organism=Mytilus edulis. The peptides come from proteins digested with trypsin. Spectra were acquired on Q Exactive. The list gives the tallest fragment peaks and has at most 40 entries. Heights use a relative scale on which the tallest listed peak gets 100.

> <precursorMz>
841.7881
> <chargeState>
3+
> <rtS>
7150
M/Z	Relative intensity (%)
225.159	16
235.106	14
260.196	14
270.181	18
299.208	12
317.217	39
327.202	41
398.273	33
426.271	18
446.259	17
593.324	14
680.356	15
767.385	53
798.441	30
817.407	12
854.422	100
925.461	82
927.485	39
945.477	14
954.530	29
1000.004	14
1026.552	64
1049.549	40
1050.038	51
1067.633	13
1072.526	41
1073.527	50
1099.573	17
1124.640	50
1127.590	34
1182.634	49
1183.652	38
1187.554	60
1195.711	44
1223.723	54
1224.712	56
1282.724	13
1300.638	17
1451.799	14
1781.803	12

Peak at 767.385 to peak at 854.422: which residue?
Gap: 87.037 | Match: serine (S) | Residue mass: 87.032

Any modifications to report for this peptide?
Negative.

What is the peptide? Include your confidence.
- GLVGVVTRPTSGVIDFASSSFEGIK - 0.99

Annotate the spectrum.
- 235.106: internal SF
- 260.196: y(2)
- 270.181: b(3)
- 299.208: y(3)-H2O
- 317.217: y(3)
- 327.202: b(4)
- 398.273: a(5)
- 426.271: b(5)
- 446.259: y(4)
- 593.324: y(5)
- 680.356: y(6)
- 767.385: y(7)
- 854.422: y(8)
- 925.461: y(9)
- 1000.004: y(19)++
- 1049.549: y(20)++
- 1072.526: y(10)
- 1073.527: y(10) M+1
- 1124.640: b(12)
- 1127.590: y(22)++
- 1187.554: y(11)
- 1300.638: y(12)

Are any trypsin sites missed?
Zero missed sites.